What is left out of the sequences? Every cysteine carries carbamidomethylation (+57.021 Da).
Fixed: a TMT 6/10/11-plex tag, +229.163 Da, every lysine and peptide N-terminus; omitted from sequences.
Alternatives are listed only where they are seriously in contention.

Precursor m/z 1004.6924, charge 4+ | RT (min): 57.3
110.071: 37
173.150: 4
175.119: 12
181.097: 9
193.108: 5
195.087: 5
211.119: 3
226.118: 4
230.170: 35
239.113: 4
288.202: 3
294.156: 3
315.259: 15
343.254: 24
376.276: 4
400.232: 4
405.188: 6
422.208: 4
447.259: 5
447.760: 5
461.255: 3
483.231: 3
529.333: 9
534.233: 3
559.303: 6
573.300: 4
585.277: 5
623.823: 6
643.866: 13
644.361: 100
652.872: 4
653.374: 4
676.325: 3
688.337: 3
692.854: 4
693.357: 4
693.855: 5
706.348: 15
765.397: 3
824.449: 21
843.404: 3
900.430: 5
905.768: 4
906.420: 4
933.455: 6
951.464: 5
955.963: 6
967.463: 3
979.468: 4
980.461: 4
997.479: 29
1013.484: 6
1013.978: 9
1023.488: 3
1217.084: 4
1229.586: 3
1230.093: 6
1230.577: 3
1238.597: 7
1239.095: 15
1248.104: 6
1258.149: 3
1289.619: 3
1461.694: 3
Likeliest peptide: IWDPT[Phospho]PSHTPAGAAT[Phospho]PGRGDTPGHAT[Phospho]PGHGGATSSAR, toss-up; alternatively IWDPT[Phospho]PSHTPAGAAT[Phospho]PGRGDT[Phospho]PGHATPGHGGATSSAR, long shot; alternatively IWDPT[Phospho]PSHT[Phospho]PAGAATPGRGDTPGHAT[Phospho]PGHGGATSSAR, long shot; alternatively IWDPT[Phospho]PSHTPAGAATPGRGDT[Phospho]PGHAT[Phospho]PGHGGATSSAR, long shot
Positional isomers that this scan does not fully resolve.
Precursor neutral mass: 4014.740 Da
Interpreted peaks (best match):
110.071  H immonium
175.119  y1
195.087  internal GH
211.119  internal HT-CO
226.118  internal PAG
230.170  whole tag
239.113  internal HT
315.259  a1
343.254  b1
422.208  y9²⁺
483.231  internal PGRGD
529.333  b2
573.300  b8-H3PO4²⁺
623.823  b9-H3PO4²⁺
644.361  b3
688.337  y8-H2O
706.348  y8
824.449  b5-H3PO4
843.404  y9
900.430  y10
979.468  y11-H2O
980.461  y11-NH3
997.479  y11
1013.484  y22-H3PO4²⁺
1013.978  y22-H3PO4²⁺ 13C

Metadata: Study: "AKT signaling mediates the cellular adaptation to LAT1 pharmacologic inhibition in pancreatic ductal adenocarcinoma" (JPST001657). The sample comes from Homo sapiens. The protease used was trypsin. Data acquired on Q Exactive.